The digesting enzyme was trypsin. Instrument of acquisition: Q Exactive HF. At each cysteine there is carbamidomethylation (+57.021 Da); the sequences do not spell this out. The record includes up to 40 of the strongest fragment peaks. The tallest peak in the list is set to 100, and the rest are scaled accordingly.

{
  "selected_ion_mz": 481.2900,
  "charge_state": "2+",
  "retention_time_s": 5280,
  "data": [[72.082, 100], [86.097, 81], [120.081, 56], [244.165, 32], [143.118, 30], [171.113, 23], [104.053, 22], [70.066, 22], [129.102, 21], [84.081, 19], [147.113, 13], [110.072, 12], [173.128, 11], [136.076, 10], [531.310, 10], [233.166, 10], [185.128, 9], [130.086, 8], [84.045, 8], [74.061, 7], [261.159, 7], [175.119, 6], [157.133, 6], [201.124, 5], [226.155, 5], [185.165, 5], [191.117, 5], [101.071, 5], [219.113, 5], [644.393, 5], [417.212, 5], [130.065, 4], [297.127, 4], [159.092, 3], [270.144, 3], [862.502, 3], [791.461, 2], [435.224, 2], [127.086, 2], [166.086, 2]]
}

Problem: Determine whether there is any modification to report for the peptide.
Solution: No, none.

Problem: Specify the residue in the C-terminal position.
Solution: Lysine [K].

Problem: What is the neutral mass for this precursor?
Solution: It is 960.565 Da, since (m/z − 1.00728) × 2 gives that value.

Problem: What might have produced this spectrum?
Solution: VAFISSIPK
Match probability: 0.99

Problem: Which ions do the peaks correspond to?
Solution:
mz,ion
147.113,y1+ +K
244.165,y2+ +P
531.310,y5+ +SSI
644.393,y6+ +I
791.461,y7+ +F
862.502,y8+ +A
171.113,b2+ +VA
129.102,y1-H2O+
130.086,y1-NH3+
226.155,y2-H2O+
143.118,a2+
173.128,IS-CO internal
191.117,AF-CO internal
201.124,IS internal
219.113,AF internal
233.166,FI-CO internal
261.159,FI internal
435.224,FISS internal
70.066,P immonium
72.082,V immonium
84.081,K-NH3 immonium
86.097,L/I immonium
120.081,F immonium